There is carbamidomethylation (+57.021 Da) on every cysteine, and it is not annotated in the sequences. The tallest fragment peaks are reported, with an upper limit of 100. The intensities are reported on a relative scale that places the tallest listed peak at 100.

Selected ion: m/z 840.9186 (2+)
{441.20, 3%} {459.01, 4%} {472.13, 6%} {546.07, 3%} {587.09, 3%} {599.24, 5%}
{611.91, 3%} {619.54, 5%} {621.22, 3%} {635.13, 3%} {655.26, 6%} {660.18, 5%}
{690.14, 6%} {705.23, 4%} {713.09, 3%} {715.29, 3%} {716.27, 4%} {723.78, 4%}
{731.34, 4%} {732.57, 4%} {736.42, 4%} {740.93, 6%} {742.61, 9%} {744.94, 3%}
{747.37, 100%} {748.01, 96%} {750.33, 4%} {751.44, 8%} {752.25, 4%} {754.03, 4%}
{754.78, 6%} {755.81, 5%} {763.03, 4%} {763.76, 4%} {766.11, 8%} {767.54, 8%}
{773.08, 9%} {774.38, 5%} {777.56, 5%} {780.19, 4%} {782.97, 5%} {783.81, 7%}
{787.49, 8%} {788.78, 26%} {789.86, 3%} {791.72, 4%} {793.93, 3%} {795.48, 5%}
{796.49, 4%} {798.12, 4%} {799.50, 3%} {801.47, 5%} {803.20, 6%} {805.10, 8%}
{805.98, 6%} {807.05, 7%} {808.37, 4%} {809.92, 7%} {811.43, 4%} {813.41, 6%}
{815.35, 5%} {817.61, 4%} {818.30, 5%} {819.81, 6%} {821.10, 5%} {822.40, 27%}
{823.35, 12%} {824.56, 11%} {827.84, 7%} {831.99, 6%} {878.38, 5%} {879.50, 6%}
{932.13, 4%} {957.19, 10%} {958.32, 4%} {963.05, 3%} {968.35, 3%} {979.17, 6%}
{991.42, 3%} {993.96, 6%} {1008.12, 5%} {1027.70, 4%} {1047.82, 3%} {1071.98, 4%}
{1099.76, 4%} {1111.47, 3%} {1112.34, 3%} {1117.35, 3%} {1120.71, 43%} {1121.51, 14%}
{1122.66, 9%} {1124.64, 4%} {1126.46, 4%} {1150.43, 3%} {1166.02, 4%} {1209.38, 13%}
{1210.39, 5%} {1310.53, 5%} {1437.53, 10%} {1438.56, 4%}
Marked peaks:
b10: 1209.38
b12: 1437.53
y4: 472.13
b6: 690.14
b7: 803.20
b10 isotope: 1210.39
y7: 878.38
b4: 459.01
b12 isotope: 1438.56
y5: 587.09
y8: 991.42
b4-H2O: 441.20
y6: 715.29
Peptide matches:
1) [-17.0265]-QFISCAIYKDVEPK, probability 0.90
PTMs: cyclisation to pyroglutamate on the N-terminus | Formula: C77H117N17O23S | Calculated monoisotopic mass: 1679.8229 Da | Share of listed intensity explained: 9% | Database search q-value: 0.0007 | From protein: Peptidase S1 domain-containing protein (PMACD_LOCUS12255, A0A821VT59) | Measured neutral mass: 1679.823 Da

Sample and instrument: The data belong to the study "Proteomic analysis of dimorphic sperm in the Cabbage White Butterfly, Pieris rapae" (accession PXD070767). Organism: Pieris rapae rapae. Recorded for this sample: health: wild-caught adult male. Protein digestion was performed with trypsin. Acquisition: CID on Orbitrap Fusion Lumos. Low-resolution MS/MS; allow 0.5 m/z on fragment masses.